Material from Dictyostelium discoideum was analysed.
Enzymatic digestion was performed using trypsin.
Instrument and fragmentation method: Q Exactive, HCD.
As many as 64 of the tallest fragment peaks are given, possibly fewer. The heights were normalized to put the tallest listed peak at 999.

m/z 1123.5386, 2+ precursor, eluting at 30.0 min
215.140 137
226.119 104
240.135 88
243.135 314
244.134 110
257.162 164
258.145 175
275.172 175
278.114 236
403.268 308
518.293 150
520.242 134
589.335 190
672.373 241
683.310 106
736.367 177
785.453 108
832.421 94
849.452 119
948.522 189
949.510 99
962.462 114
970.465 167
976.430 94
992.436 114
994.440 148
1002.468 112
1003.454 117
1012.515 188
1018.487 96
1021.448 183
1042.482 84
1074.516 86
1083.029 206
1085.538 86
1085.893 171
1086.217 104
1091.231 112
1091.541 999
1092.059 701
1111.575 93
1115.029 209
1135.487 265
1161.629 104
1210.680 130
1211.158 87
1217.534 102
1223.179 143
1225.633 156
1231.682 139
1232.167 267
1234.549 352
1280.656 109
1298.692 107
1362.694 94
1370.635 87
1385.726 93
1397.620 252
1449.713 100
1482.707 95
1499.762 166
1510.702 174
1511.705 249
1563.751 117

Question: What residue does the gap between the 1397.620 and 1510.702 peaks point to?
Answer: The gap is 113.082, which matches leucine or isoleucine (L/I), residue mass 113.084.

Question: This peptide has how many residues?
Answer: Its length is 18 residues.

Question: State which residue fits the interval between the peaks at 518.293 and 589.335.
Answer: With a residue mass of 71.037, alanine (A) matches the gap of 71.042.

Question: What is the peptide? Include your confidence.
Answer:
  LEYNYNSHNVYIM[Oxidation]ADKQK - 99%

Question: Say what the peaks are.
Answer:
y2 +QK	275.172
y3 +K	403.268
y4 +D	518.293
y5 +A	589.335
y6 +M[Oxidation]	736.367
y7 +I	849.452
y8 +Y	1012.515
y9 +V	1111.575
y10 +N	1225.633
y11 +H	1362.694
y12 +S	1449.713
y13 +N	1563.751
y16²⁺ +YNY	1002.468
b2 +LE	243.135
b4 +YN	520.242
b5 +Y	683.310
b8 +NSH	1021.448
b9 +N	1135.487
b10 +V	1234.549
b11 +Y	1397.620
b12 +I	1510.702
y2-H2O	257.162
y2-NH3	258.145
y6-CH4SO	672.373
y7-CH4SO	785.453
y7-NH3	832.421
y8-CH4SO	948.522
y10-CH4SO	1161.629
y11-CH4SO	1298.692
y12-CH4SO	1385.726
y13-CH4SO	1499.762
y16-CH4SO²⁺	970.465
b10-NH3	1217.534
a2	215.140
a12	1482.707
parent-CH4SO²⁺	1091.541
parent-NH3²⁺	1115.029
internal-YN	278.114
b12 13C	1511.705

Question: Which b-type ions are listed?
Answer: b2, b4, b5, b8, b9, b10, b11 and b12.

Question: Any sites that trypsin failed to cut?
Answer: Cleavage did not occur after K16; the total is 1.

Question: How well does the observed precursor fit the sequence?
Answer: m/z calculated: 1123.5310. Resulting error: +6.8 ppm.